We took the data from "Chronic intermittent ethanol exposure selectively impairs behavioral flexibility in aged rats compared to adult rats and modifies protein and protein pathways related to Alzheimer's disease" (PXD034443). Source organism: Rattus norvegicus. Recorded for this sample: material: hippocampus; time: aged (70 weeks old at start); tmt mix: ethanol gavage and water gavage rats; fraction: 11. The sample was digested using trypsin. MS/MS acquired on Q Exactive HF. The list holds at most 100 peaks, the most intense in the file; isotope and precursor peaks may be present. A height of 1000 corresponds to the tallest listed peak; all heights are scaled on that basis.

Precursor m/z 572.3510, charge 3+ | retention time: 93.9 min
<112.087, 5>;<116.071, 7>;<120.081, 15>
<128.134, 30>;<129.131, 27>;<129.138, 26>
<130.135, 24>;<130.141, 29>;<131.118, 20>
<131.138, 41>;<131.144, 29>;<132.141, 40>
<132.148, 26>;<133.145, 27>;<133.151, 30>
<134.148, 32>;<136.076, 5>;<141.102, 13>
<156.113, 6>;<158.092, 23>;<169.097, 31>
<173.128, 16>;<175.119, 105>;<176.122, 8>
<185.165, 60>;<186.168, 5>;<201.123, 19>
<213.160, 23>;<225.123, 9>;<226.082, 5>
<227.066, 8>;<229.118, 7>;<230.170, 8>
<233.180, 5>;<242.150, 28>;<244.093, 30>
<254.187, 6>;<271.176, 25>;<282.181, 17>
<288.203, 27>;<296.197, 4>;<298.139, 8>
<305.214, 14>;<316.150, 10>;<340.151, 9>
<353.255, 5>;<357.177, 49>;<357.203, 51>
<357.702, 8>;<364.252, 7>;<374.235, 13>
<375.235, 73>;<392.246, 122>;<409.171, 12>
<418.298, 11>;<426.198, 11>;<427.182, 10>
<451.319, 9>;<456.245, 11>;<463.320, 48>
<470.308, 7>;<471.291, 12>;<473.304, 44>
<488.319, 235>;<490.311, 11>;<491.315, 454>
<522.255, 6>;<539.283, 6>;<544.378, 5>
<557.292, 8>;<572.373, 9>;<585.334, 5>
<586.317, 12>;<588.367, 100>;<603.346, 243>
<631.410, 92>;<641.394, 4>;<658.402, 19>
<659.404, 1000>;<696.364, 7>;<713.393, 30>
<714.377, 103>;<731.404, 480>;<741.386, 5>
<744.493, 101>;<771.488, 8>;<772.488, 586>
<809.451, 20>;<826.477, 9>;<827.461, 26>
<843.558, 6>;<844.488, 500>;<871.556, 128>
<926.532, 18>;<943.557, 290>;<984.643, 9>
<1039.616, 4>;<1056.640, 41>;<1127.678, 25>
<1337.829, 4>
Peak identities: 112.087 R-NH3 immonium | 128.134 reporter ion | 129.131 reporter ion | 129.138 reporter ion | 130.135 reporter ion | 130.141 reporter ion | 131.138 reporter ion | 131.144 reporter ion | 132.141 reporter ion | 132.148 reporter ion | 133.145 reporter ion | 133.151 reporter ion | 134.148 reporter ion | 141.102 int. PA-CO | 158.092 y1-NH3 | 169.097 int. PA | 173.128 int. LS-CO | 175.119 y1 | 176.122 y1 isotope | 185.165 int. IV-CO | 186.168 int. IV-CO isotope | 201.123 int. LS | 213.160 int. IV | 229.118 int. DL | 242.150 int. LQ | 244.093 int. QD | 271.176 y2-NH3 | 282.181 int. PAI | 288.203 y2 | 298.139 int. DLS-H2O | 305.214 whole tag | 316.150 int. DLS | 357.177 int. LQD | 357.203 y6-H2O^2+ | 357.702 y6-H2O^2+ isotope | 364.252 a1 | 375.235 y3 | 392.246 b1 | 456.245 int. VLQD | 463.320 a2 | 470.308 y4-H2O | 471.291 y4-NH3 | 473.304 b2-H2O | 488.319 y4 | 491.315 b2 | 585.334 y5-H2O | 586.317 y5-NH3 | 588.367 b3 | 603.346 y5 | 631.410 a4 | 641.394 b4-H2O | 659.404 b4 | 713.393 y6-H2O | 714.377 y6-NH3 | 731.404 y6 | 744.493 a5 | 772.488 b5 | 826.477 y7-H2O | 827.461 y7-NH3 | 843.558 a6 | 844.488 y7 | 871.556 b6 | 926.532 y8-NH3 | 943.557 y8 | 984.643 b7 | 1039.616 y9-NH3 | 1056.640 y9 | 1127.678 y10
Peptide: [TMTpro]-SVPAIVLQDLSLR
Estimated probability: 99%
Calculated mass: 1714.0314 Da | Precursor error: -0.1 ppm | Bonds covered: 12 of 12 | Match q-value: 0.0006 | Termini: one end was not made by the enzyme